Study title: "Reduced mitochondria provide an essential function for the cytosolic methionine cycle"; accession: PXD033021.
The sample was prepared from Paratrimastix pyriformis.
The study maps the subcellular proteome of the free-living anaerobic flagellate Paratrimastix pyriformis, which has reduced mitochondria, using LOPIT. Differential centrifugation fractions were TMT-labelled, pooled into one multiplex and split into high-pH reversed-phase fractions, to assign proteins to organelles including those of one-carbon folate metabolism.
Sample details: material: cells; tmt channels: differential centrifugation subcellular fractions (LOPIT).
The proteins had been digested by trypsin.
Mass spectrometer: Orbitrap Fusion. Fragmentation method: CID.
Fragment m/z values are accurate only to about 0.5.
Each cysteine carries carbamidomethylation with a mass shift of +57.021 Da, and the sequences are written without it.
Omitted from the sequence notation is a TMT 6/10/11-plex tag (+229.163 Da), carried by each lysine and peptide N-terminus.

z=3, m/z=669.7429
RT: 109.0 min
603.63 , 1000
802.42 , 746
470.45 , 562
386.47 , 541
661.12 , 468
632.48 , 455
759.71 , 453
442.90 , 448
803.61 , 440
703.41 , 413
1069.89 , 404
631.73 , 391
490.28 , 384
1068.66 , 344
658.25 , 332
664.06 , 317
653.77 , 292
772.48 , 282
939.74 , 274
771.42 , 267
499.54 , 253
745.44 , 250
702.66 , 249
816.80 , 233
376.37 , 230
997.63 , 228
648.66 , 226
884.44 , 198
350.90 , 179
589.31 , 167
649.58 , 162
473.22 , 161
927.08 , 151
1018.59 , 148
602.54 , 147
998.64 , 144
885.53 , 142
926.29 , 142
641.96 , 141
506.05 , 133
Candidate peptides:
#1 TAAVQALLAHGAALNK [very high]
Calculated monoisotopic mass: 2006.2042 Da | Matched intensity: 55% | Cleavages seen: 10 of 15 | From protein: Ankyrin repeat protein (PAPYR_10338, A0ABQ8U654) | Species: Paratrimastix pyriformis | Order taken from the database: T1-A3, V4-A6
Assigned peaks:
y1	376.37
y7++	470.45
b3	473.22
y2	490.28
b8++	499.54
y8++	506.05
b10++	603.63
b11++	631.73
precursor-H2O+++	664.06
b13++	703.41
y5	745.44
b14++	759.71
b6	771.42
y6	802.42
b15++	816.80
b7	884.44
b7 iso1	885.53
b8	997.63
b8 iso1	998.64
b9	1068.66